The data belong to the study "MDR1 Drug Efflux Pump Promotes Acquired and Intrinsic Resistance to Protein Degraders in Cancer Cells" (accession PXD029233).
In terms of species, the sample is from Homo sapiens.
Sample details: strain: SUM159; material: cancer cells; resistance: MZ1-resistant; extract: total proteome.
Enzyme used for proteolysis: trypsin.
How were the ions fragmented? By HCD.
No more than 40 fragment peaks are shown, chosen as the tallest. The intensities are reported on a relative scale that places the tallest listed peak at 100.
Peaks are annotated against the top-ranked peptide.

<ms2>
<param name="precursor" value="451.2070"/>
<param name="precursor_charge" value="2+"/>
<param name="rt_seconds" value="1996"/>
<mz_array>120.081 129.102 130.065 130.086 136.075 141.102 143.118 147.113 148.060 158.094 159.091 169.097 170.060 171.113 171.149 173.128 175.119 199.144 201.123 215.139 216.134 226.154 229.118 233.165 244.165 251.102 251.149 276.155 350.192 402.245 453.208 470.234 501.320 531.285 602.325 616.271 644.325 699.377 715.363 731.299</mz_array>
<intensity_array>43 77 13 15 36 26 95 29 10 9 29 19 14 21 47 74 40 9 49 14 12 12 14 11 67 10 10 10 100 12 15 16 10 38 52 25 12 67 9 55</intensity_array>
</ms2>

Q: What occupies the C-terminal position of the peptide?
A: R, that is, arginine.

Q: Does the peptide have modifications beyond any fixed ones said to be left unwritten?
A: No, there is none to report.

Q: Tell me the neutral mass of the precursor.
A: M = (m/z − 1.00728) × 2 = 900.399 Da.

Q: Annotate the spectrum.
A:
136.08: imm(Y)
143.12: a(2)
158.09: y(1)-NH3
171.11: b(2)
175.12: y(1)
453.21: y(3)
616.27: y(4)
731.30: y(5)

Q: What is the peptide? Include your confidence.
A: GIDYYDR - 99%

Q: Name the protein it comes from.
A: Solute carrier family 12 member 4 (SLC12A4, Q9UP95), residues 58 to 64.

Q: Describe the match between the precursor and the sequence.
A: Error in ppm: +1.9 (calculated m/z 451.2061).